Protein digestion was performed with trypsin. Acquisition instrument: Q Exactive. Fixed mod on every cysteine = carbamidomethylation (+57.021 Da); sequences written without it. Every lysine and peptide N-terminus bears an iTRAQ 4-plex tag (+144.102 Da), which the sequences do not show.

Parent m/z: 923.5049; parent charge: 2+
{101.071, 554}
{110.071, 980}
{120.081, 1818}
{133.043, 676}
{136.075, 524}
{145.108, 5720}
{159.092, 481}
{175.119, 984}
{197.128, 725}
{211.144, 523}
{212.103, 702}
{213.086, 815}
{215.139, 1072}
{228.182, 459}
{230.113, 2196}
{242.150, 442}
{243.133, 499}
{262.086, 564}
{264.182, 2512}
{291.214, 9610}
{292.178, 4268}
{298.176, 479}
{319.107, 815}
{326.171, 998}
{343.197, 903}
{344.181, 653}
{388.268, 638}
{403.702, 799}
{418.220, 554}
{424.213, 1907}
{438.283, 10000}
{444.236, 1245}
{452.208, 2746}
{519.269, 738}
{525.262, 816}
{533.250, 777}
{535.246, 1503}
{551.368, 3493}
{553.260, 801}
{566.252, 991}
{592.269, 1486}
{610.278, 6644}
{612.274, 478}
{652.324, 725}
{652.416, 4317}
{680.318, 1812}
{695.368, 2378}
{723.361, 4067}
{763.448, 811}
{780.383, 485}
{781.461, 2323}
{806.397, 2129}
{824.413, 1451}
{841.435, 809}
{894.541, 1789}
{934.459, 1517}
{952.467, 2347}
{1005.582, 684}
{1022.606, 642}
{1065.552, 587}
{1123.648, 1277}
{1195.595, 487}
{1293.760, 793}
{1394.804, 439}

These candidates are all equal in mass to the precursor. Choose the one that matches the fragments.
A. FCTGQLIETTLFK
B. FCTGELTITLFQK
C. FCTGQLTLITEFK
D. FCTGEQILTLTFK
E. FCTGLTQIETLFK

Option E.

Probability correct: 99%
Peak assignments: y2+ = 438.283 | y1+ = 291.214 | b4+ = 610.278 | whole tag = 145.108 | y4+ = 652.416 | b1+ = 292.178 | b5+ = 723.361 | y3+ = 551.368 | b2+ = 452.208 | a1+ = 264.182 | a5+ = 695.368 | b7+ = 952.467 | y5+ = 781.461 | internal TQ = 230.113 | b6-H2O+ = 806.397 | a2+ = 424.213 | immonium F = 120.081 | y6+ = 894.541 | b7-H2O+ = 934.459 | b3-H2O+ = 535.246 | b4-H2O+ = 592.269 | b6+ = 824.413 | y8+ = 1123.648 | internal LT = 215.139 | internal IET-H2O = 326.171 | internal LTQ = 343.197 | a3+ = 525.262 | internal CTG = 319.107 | y5-H2O+ = 763.448 | b3+ = 553.260 | y10+ = 1293.760 | internal LT-H2O = 197.128 | internal TQ-H2O = 212.103 | y7-NH3+ = 1005.582 | immonium C(cam) = 133.043 | internal IET = 344.181 | y7+ = 1022.606 | b8+ = 1065.552 | internal CT = 262.086 | immonium Q = 101.071 | internal IE = 243.133 | internal QI = 242.150 | y11+ = 1394.804